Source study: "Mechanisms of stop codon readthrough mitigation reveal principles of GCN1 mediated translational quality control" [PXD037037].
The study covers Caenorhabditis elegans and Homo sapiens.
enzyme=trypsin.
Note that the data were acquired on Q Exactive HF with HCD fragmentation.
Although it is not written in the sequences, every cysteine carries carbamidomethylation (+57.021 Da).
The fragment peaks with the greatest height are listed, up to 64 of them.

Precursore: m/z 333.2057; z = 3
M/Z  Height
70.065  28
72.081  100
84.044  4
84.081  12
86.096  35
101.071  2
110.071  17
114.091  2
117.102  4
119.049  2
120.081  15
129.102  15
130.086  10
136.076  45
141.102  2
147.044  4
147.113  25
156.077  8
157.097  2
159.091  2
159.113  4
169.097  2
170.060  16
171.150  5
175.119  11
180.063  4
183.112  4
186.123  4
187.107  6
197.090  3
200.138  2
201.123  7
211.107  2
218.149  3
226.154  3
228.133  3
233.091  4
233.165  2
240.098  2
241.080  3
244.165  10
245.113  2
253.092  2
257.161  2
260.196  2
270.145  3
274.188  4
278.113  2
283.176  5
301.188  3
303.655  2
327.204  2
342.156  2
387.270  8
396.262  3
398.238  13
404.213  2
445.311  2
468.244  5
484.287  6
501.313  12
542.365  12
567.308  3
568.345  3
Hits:
1. AGEVPKVGLK: highly likely, 85%
2. another sequence or form: less likely, 15%
Mods: none; Molecular formula: C45H80N12O13; Error: -1.5 ppm; Matched intensity: 45%; Backbone bonds with an ion: 3 of 9; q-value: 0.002; Organism: Homo sapiens; Stretches of unproven order: A1-V7
Fragment annotation: 70.065 imm P, 72.081 imm V, 84.044 imm E-H2O, 84.081 imm K-NH3, 86.096 imm L/I, 101.071 a2, 129.102 y1-H2O, 130.086 y1-NH3, 147.113 y1, 159.113 y3++, 240.098 b3-H2O, 260.196 y2, 327.204 parent-H2O+++